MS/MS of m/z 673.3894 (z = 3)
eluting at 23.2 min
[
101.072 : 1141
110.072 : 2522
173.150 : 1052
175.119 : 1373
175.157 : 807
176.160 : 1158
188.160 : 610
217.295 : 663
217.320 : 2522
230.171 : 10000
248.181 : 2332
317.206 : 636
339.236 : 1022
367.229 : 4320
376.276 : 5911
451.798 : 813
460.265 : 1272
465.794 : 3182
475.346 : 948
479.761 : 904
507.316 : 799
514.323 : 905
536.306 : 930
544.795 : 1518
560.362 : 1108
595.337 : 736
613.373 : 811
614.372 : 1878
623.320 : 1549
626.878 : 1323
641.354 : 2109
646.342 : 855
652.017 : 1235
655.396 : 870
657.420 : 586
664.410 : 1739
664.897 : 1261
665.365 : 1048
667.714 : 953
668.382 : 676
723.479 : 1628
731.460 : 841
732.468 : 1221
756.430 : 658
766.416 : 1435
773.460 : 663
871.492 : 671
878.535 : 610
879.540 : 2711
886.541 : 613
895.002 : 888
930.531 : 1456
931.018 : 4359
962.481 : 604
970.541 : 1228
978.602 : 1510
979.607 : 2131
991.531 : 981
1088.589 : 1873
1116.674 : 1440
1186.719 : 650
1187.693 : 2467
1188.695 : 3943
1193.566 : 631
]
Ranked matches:
  [TMT6plex]-SQQK[TMT6plex]PPQGMAMK[TMT6plex]: almost certain
Theoretical neutral mass: 2017.1421 Da; Precursor mass error: +2.1 ppm; Cleavages seen: 7 of 11; Neutral mass: 2017.146 Da; Residues the ladder does not order: Q2-K4, P6-Q7, M9-A10
Assigned peaks:
| m/z | ion |
|---|---|
| 101.07 | imm Q |
| 230.17 | cleaved tag |
| 317.21 | b1 |
| 376.28 | y1 |
| 465.79 | b4^2 |
| 507.32 | y2 |
| 514.32 | b5^2 |
| 544.80 | y8^2 |
| 626.88 | b7^2 |
| 655.40 | b8^2 |
| 667.71 | p-NH3^3 |
| 756.43 | b10^2 |
| 766.42 | y5 |
| 991.53 | y7 |
| 1088.59 | y8 |

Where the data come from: Origin (species): Rattus norvegicus. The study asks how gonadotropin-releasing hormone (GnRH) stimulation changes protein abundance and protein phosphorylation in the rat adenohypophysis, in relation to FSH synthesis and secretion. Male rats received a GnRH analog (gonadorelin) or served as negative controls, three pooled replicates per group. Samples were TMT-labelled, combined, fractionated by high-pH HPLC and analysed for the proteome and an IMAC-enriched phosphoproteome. The sample: material: adenohypophysis; multiplexed conditions: negative control and GnRH (gonadorelin) treated. Protease used: trypsin. Peptides were fragmented with HCD and the spectra were recorded on Q Exactive HF.